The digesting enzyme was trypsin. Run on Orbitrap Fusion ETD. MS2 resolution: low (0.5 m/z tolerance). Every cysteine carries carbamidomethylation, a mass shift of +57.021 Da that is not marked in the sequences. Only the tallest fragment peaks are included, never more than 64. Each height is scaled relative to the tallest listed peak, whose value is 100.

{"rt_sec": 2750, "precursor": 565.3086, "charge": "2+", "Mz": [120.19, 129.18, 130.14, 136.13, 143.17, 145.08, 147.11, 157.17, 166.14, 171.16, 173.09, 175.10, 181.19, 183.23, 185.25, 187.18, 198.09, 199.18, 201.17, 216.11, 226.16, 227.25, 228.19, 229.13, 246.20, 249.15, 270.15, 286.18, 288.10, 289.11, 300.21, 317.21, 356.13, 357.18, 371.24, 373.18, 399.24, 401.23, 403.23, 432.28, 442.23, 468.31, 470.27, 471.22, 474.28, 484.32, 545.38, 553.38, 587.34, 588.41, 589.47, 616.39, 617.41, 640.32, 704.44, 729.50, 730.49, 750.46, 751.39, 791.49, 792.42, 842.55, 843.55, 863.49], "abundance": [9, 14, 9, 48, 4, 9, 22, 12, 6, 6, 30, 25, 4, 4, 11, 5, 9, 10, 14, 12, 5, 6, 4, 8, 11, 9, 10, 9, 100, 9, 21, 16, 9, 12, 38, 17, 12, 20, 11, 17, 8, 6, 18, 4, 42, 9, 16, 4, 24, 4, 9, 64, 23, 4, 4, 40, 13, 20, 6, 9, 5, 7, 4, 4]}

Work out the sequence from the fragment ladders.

The precursor appears at m/z 565.3086 with charge 2+; its neutral mass is 1128.603 Da.

The y ions, taken from the C-terminus, build up from water plus a proton (19.018):
y1 147.11: +128.09 = K/Q
y2 246.20: +99.09 = V
y3 317.21: +71.01 = A
y4 432.28: +115.07 = D
y5 545.38: +113.10 = L/I
y6 616.39: +71.01 = A
y7 729.50: +113.11 = L/I
y8 842.55: +113.05 = L/I
Beyond the last y ion, up to the whole peptide (MH+): 287.06 = a gap that could be M + R, or T + W

The b ions, taken from the N-terminus, build up from a proton (1.007):
b2 173.09: +172.08 = a gap that could be A + T, or D + G
b3 288.10: +115.01 = D
b4 401.23: +113.13 = L/I

That gives (172.08 Da)DLLALDAV(K/Q); these steps do not settle the rest. L = Leu or Ile.

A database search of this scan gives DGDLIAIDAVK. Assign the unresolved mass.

Gap 172.08 -> DG (172.048)
The whole peptide comes to 1128.603 Da, against 1128.603 measured.

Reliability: 99%
Interpreted peaks: 129.18 is y1-H2O | 145.08 is a2 | 147.11 is y1 | 173.09 is b2 | 246.20 is y2 | 270.15 is b3-H2O | 288.10 is b3 | 300.21 is y3-NH3 | 317.21 is y3 | 373.18 is a4 | 401.23 is b4 | 432.28 is y4 | 545.38 is y5 | 616.39 is y6 | 617.41 is y6 iso1 | 729.50 is y7 | 730.49 is y7 iso1 | 842.55 is y8 | 843.55 is y8 iso1